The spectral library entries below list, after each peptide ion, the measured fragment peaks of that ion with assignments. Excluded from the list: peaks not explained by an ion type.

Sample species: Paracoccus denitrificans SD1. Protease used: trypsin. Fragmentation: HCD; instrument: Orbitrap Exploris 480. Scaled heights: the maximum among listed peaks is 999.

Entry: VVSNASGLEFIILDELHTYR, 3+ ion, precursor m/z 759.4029
169.097	65	internal VS-H2O
171.113	56	internal GL
171.149	999	a2
175.119	115	y1
187.107	50	internal VS
199.144	416	b2
199.180	61	internal II-CO
202.082	205	internal SN
227.175	54	internal II
258.145	70	internal SGL
261.161	31	internal FI
273.119	137	internal SNA
277.118	32	internal EF
286.176	64	b3
338.181	82	y2
372.188	57	internal VSNA
387.188	62	internal SGLE
390.202	76	internal LEF
439.229	139	y3
447.225	59	internal GLEF
471.256	31	b5
523.768	32	y8++
576.289	203	y4
580.313	31	y9++
689.371	132	y5
774.907	73	y12++
818.416	181	y6
859.961	78	y14++
933.441	416	y7
938.998	50	y16++
939.504	90	y16++ iso1
1039.528	100	y18++
1046.525	598	y8
1159.612	611	y9
1272.696	306	y10
1419.762	272	y11
1548.810	228	y12
1718.915	56	y14
Match probability: 0.99

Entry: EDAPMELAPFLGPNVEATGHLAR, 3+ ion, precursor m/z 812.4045
175.119	117	y1
185.128	210	internal LA
201.105	109	internal PM-CO
212.102	69	internal PN
217.133	159	internal PF-CO
227.066	56	b2-H2O
229.100	130	internal PM
245.077	158	b2
245.128	245	internal PF
314.171	88	internal ELA
316.112	53	b3
316.167	69	internal APF
358.143	462	internal PME
358.210	127	internal PFL
395.155	114	b4-H2O
415.234	74	internal PFLG
429.181	76	internal APME
471.228	218	internal PMEL
526.196	69	b5-H2O
542.264	220	internal PMELA
553.321	119	y5
582.809	170	y11++
611.320	229	y12++
654.368	166	y6
655.240	60	b6-H2O
667.861	172	y13++
673.249	53	b6
725.403	310	y7
741.403	52	y14++
781.414	96	y15-NH3++
786.335	96	b7
789.923	999	y15++
825.441	321	y16++
854.447	450	y8
857.364	77	b8
953.513	138	y9
1067.561	68	y10
1164.613	400	y11
1221.633	625	y12
1334.722	150	y13
1578.844	150	y15
Match probability: 0.99

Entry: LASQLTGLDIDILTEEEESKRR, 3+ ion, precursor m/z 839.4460
175.119	58	y1
185.129	181	b2
198.087	18	internal SQ-H2O
214.155	16	internal QL-CO
215.138	16	internal LT
216.098	233	internal SQ
242.150	18	internal QL
254.148	16	b3-H2O
269.124	20	internal ASQ-H2O
272.161	44	b3
287.137	35	internal ASQ
311.171	17	internal SQL-H2O
329.182	57	internal SQL
382.207	82	b4-H2O
400.220	98	b4
485.308	38	a5
495.294	17	b5-H2O
513.303	63	b5
695.369	136	y11++
752.886	44	y12++
753.380	51	y12++ iso1
809.425	166	y13++
833.772	22	precursor-NH3+++
866.939	199	y14++
923.479	105	y15++
943.476	41	y16-NH3++
951.991	558	y16++
993.505	50	y17-H2O++
1002.516	999	y17++
1050.055	42	y18-H2O++
1050.547	67	y18-NH3++
1059.059	477	y18++
1114.580	65	y19-NH3++
1123.086	63	y19++
1158.091	23	y20-NH3++
1166.607	148	y20++
1193.602	15	y21-NH3++
1202.115	18	y21++
Match probability: 0.99

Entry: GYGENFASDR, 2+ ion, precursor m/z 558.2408
84.045	43	imm E-H2O
87.056	39	imm N
102.055	56	imm E
120.081	36	imm F
136.076	449	imm Y
141.066	28	internal AS-H2O
159.076	65	internal AS
175.119	249	y1
187.071	158	internal GE
193.097	999	a2
221.092	260	b2
278.113	133	b3
290.145	31	y2
301.114	46	internal GEN
377.177	166	y3
448.216	370	y4
595.283	237	y5
692.299	47	y6-NH3
709.325	324	y6
838.371	83	y7
877.373	29	y8-H2O
878.365	33	y8-NH3
895.390	585	y8
Match probability: 0.99

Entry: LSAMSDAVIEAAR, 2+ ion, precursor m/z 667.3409
104.053	121	imm M
131.082	28	internal SA-CO
159.077	43	internal SA
171.113	30	internal AV
173.129	213	a2
175.090	121	internal AM-CO
175.119	110	y1
183.113	318	b2-H2O
201.123	215	b2
203.085	79	internal AM
219.080	25	internal MS
246.156	40	y2
254.150	623	b3-H2O
272.107	20	internal SAM-H2O
272.160	278	b3
274.103	30	internal SDA
290.117	59	internal SAM
317.193	132	y3
334.106	21	internal MSD
373.173	28	internal SDAV
375.206	33	a4
377.150	22	internal SAMS
403.201	27	b4
405.143	41	internal AMSD
446.236	162	y4
559.320	365	y5
658.389	274	y6
729.425	319	y7
844.451	364	y8
913.473	40	y9-H2O
931.484	999	y9
1062.525	339	y10
1133.561	325	y11
1202.586	21	y12-H2O
1220.595	197	y12
Match probability: 0.99